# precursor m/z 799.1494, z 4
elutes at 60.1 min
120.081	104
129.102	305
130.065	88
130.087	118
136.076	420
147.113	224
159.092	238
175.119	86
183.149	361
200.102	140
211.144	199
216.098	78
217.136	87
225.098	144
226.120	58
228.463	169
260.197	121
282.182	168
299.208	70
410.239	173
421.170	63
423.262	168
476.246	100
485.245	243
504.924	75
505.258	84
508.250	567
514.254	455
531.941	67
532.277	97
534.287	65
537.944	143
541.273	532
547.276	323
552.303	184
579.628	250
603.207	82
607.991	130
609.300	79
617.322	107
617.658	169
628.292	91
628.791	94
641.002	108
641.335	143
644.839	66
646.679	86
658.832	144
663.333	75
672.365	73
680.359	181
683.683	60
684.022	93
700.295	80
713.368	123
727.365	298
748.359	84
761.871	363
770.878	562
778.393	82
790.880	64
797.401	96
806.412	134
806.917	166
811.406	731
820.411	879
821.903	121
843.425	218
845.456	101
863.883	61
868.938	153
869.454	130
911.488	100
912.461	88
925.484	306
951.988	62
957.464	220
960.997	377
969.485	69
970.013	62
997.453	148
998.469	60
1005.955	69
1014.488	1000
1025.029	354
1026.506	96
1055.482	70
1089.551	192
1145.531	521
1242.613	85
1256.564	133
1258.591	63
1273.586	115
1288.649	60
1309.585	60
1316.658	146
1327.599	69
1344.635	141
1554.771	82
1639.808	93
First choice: RFLKGQDEDQVHSVPIAQMGNYQEYLK (prob. 99%)
Elemental formula: C141H217N39O44S | Mass error: +0.7 ppm | Matched intensity: 71% | Backbone bonds with an ion: 18 of 26 | Taxon: Homo sapiens | Observed mass: 3192.568 Da | Order taken from the database: R1-D7, E8-Q10
Annotation:
  120.081 immonium F
  129.102 y1-H2O
  130.087 y1-NH3
  136.076 immonium Y
  147.113 y1
  183.149 internal-PI-CO
  200.102 internal-AQ
  211.144 internal-PI
  225.098 internal-HS
  260.197 y2
  282.182 internal-PIA
  299.208 internal-LKG
  410.239 internal-PIAQ
  421.170 internal-YQE
  423.262 y3
  485.245 b12^3+
  514.254 b13^3+
  534.287 y4-H2O
  547.276 b14^3+
  552.303 y4
  579.628 b15^3+
  609.300 b10^2+
  617.322 b16^3+
  617.658 b16^3+ 13C
  628.292 y10-H2O^2+
  628.791 y10-NH3^2+
  641.002 b17^3+
  641.335 b17^3+ 13C
  658.832 b11^2+
  663.333 y5-NH3
  680.359 y5
  683.683 b18^3+
  684.022 b18^3+ 13C
  727.365 b12^2+
  761.871 b13-H2O^2+
  770.878 b13^2+
  811.406 b14-H2O^2+
  820.411 b14^2+
  843.425 y6
  845.456 b7
  868.938 b15^2+
  925.484 b16^2+
  951.988 b17-H2O^2+
  957.464 y7
  960.997 b17^2+
  997.453 y8-NH3
  1014.488 y8
  1025.029 b18^2+
  1145.531 y9
  1256.564 y10-NH3
  1273.586 y10
  1316.658 b11
  1327.599 y11-NH3
  1344.635 y11
  1554.771 y13
  1639.808 b14

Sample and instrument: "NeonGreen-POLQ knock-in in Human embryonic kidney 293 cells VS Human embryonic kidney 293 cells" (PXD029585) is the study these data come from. The sample is from Homo sapiens. Recorded for this sample: strain: HEK-293T; material: nuclear extract; extract: mNeonGreen-Trap immunoprecipitation. The digesting enzyme was trypsin. MS2 spectra: HCD, acquired on Orbitrap Exploris 480.